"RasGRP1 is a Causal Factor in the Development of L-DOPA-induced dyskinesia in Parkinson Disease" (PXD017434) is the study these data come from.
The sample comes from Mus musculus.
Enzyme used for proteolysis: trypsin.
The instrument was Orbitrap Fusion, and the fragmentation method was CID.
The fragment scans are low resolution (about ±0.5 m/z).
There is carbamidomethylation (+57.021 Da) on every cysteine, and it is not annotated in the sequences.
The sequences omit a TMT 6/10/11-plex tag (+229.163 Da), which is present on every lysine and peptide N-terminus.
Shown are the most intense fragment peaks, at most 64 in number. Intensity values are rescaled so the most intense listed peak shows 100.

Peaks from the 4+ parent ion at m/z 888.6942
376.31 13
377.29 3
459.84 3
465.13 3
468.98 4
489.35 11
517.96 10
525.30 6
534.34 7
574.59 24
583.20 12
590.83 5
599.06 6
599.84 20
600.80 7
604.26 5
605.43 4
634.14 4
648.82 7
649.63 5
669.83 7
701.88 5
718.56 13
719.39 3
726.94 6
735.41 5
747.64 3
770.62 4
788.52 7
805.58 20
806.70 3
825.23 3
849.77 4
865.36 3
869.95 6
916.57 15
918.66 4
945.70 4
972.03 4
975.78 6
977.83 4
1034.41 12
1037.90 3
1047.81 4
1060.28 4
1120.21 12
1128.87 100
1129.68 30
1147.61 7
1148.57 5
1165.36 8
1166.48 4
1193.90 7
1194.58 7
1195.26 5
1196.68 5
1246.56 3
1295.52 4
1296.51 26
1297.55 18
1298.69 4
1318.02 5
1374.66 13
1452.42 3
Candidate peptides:
* S[Phospho]YSSSSGSLMPSLENLDLSQVAAISNDLK | 20%
* SYSSSS[Phospho]GSLMPSLENLDLSQVAAISNDLK | 15%
* SYSSS[Phospho]SGSLMPSLENLDLSQVAAISNDLK | 15%
* SYSS[Phospho]SSGSLMPSLENLDLSQVAAISNDLK | 15%
The fragments leave the site open.
Annotation for the first candidate: 376.31 y1, 377.29 y1 isotope, 489.35 y2, 583.20 b9++, 599.84 b10-H3PO4++, 604.26 y3, 718.56 y4, 719.39 y4 isotope, 805.58 y5, 806.70 y5 isotope, 869.95 b15-H3PO4++, 918.66 y6, 1034.41 b8-H2O, 1128.87 y19++, 1165.36 b9, 1166.48 b9 isotope, 1246.56 b21++, 1295.52 b11-H3PO4, 1296.51 b10, 1297.55 b10 isotope, 1374.66 y11